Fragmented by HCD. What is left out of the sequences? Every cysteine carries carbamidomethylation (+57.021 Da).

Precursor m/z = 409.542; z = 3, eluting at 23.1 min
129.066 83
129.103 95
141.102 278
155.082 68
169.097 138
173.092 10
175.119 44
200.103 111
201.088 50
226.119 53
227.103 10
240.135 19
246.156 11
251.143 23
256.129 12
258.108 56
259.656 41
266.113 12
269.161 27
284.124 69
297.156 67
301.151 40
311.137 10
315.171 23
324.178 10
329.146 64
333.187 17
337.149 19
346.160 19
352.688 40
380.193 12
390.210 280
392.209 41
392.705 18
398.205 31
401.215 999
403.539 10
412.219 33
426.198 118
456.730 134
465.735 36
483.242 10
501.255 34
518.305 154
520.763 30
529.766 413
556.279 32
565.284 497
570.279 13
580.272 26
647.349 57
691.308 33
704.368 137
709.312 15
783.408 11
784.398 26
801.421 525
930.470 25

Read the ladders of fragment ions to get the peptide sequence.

The precursor's neutral mass is 1225.604 Da, given m/z 409.542 and charge 3+.

Reading from the C-terminal end, the y series starts at water plus a proton (19.018):
y1 175.119: +156.101 = R
y2 246.156: +71.037 = A
y3 333.187: +87.031 = S
y4 390.210: +57.023 = G
y5 518.305: +128.095 = K
y6 647.349: +129.044 = E
y7 704.368: +57.019 = G
y8 801.421: +97.053 = P
y9 930.470: +129.049 = E
The last y ion falls 296.14 short of MH+, which corresponds to a gap, not read here

The b ladder begins at 1.007 (a proton) and is read from the N-terminus:
b2 169.097: +168.090 = a gap that may be A + P (this step gives no order)
b3 226.119: +57.022 = G
b4 297.156: +71.037 = A
b5 426.198: +129.042 = E
b7 580.272: +154.074 = a gap that may be G + P (this step gives no order)
b8 709.312: +129.040 = E

Sequence with mass gaps: <gap 168.090>GAEPGEKGSAR.

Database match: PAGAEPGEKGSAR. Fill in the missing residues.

168.090 Da is PA, whose residues add up to 168.090.
Calculated mass 1225.605 Da; observed 1225.604 Da.

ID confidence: 99%
Interpreted peaks: y1 = 175.119 | y2 = 246.156 | y3 = 333.187 | y4 = 390.210 | y5 = 518.305 | y5++ = 259.656 | y6 = 647.349 | y6++ = 324.178 | y7 = 704.368 | y7++ = 352.688 | y8 = 801.421 | y8++ = 401.215 | y9 = 930.470 | y9++ = 465.735 | y10++ = 501.255 | y11++ = 529.766 | y12++ = 565.284 | b2 = 169.097 | b3 = 226.119 | b4 = 297.156 | b5 = 426.198 | b7 = 580.272 | b8 = 709.312 | y5-NH3++ = 251.143 | y6-H2O++ = 315.171 | y8-H2O = 783.408 | y8-NH3 = 784.398 | y8-H2O++ = 392.209 | y8-NH3++ = 392.705 | y9-H2O++ = 456.730 | y11-H2O++ = 520.763 | y12-H2O++ = 556.279 | b8-H2O = 691.308 | a2 = 141.102 | a4 = 269.161 | a5 = 398.205 | precursor-H2O+++ = 403.539 | int(AG) = 129.066 | int(PG) = 155.082 | int(AE-CO) = 173.092 | int(AGA) = 200.103 | int(AE) = 201.088 | int(EP) = 227.103 | int(GAE) = 258.108 | int(EPG-H2O) = 266.113 | int(EPG) = 284.124 | int(AGAE) = 329.146 | int(PGEK) = 412.219